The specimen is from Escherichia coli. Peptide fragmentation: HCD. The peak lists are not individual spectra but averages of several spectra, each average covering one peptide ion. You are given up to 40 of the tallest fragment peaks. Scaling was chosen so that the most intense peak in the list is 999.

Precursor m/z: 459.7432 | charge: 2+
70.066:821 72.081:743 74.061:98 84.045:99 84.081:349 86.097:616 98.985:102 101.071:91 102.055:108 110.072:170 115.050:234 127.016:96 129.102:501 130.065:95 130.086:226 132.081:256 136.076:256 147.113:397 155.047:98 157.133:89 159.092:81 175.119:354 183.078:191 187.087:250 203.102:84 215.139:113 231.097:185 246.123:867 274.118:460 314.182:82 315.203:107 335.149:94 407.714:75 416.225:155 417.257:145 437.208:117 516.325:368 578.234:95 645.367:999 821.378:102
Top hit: SWEVNKR
Est. probability: 99%
PTMs: none
Cleavages seen: 5 of 6
From protein: Methionine synthase (metH, P13009)
Species: Escherichia coli
Order not fixed by the main ion series: N5-K6
Explained peaks:
70.066 821 ?
72.081 743 V immonium
74.061 98 ?
84.045 99 E-H2O immonium
84.081 349 K-NH3 immonium
86.097 616 ?
98.985 102 ?
101.071 91 ?
102.055 108 E immonium
110.072 170 ?
115.050 234 ?
127.016 96 ?
129.102 501 ?
130.065 95 ?
130.086 226 ?
132.081 256 ?
136.076 256 ?
147.113 397 ?
155.047 98 ?
157.133 89 ?
159.092 81 W immonium
175.119 354 y1
183.078 191 ?
187.087 250 ?
203.102 84 ?
215.139 113 ?
231.097 185 ?
246.123 867 a2
274.118 460 b2
314.182 82 y5-H2O²⁺
315.203 107 ?
335.149 94 ?
407.714 75 y6-NH3²⁺
416.225 155 y6²⁺
417.257 145 y3
437.208 117 ?
516.325 368 y4
578.234 95 ?
645.367 999 y5
821.378 102 ?